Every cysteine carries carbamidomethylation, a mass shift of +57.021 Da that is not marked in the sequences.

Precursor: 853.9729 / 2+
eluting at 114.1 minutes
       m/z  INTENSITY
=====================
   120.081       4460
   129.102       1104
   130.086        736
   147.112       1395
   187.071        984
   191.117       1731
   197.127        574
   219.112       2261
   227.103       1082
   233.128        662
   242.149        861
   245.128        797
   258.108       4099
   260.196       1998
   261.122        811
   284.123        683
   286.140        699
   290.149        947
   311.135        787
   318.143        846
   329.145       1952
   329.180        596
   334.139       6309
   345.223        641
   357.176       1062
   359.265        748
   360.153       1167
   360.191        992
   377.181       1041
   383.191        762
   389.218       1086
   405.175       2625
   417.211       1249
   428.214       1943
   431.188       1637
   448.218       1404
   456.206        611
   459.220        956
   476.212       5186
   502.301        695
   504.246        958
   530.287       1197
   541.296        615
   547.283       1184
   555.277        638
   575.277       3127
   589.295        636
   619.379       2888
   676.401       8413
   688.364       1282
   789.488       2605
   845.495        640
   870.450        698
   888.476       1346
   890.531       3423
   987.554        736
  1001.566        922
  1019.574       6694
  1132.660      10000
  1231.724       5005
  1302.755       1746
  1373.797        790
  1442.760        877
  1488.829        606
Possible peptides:
#1 FADAAVLETLGPYVLK	99%
Calculated mass: 1705.9291 Da | Precursor mass error: +1.3 ppm | Explained intensity: 80% | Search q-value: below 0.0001 | Source protein: Retinol-binding protein 3 (Rbp3, P49194) | Protein positions: 445-460 | Residues whose order the peaks leave open: F1-A2, P12-Y13
Fragment assignments: 120.081 imm. F; 129.102 y1-H2O; 130.086 y1-NH3; 147.112 y1; 187.071 internal AD; 191.117 a2; 219.112 b2; 233.128 internal PY-CO; 242.149 internal AAV; 258.108 internal ADA; 260.196 y2; 261.122 internal PY; 318.143 internal GPY; 329.145 internal ADAA; 334.139 b3; 357.176 internal DAAV; 359.265 y3; 360.191 internal PYV; 377.181 a4; 405.175 b4; 417.211 internal GPYV; 448.218 a5; 476.212 b5; 547.283 a6; 575.277 b6; 619.379 y5; 676.401 y6; 688.364 b7; 789.488 y7; 890.531 y8; 1001.566 y9-H2O; 1019.574 y9; 1132.660 y10; 1231.724 y11; 1302.755 y12; 1373.797 y13; 1488.829 y14

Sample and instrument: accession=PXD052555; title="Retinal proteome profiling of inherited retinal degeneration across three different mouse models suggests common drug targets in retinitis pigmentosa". Species: Mus musculus. Sample details: material: retina; genotype: wild type; health: healthy; time: postnatal day 38; setting: dark rearing to postnatal day 28, then cyclic light rearing for 9 days; sex: female. The proteins underwent trypsin digestion. MS2 spectra: HCD, acquired on Q Exactive.